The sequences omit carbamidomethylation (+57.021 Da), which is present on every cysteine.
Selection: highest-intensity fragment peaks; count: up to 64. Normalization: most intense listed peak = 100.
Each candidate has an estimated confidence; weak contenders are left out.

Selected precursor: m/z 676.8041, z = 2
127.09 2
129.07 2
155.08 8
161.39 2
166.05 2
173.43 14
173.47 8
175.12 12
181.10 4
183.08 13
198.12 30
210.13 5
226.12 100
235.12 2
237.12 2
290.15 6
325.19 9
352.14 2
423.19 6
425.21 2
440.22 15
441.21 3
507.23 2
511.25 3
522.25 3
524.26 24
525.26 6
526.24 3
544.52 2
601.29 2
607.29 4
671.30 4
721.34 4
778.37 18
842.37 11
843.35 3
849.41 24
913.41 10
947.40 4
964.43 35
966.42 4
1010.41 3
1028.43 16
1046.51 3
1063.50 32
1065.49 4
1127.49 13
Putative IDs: {"[+26.0157]-AQVDAGNM[+15.9949]PHDR": 0.85, "something unlisted": 0.15}
Modified residues: an acetaldehyde adduct on the N-terminus and oxidation on M8; Theoretical neutral mass: 1351.5939 Da; Mass error: -0.2 ppm; Explained intensity: 79%; Bond coverage: 8 of 11; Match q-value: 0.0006; Precursor neutral mass: 1351.594 Da
Assigned peaks: 175.12 = y1, 290.15 = y2, 524.26 = y4, 671.30 = y5, 842.37 = y7, 913.41 = y8, 1028.43 = y9, 1127.49 = y10, 226.12 = b2, 325.19 = b3, 440.22 = b4, 511.25 = b5, 507.23 = y4-NH3, 607.29 = y5-CH4SO, 721.34 = y6-CH4SO, 778.37 = y7-CH4SO, 849.41 = y8-CH4SO, 964.43 = y9-CH4SO, 1010.41 = y9-H2O, 1063.50 = y10-CH4SO, 423.19 = b4-NH3, 198.12 = a2, 129.07 = internal-AG

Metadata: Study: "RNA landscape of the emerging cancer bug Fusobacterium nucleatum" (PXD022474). Sample source (organism): Fusobacterium nucleatum subsp. nucleatum ATCC 23726. Recorded for this sample: strain: ATCC 23726. Enzyme used for proteolysis: trypsin. Peptides were fragmented with HCD and the spectra were recorded on Orbitrap Fusion.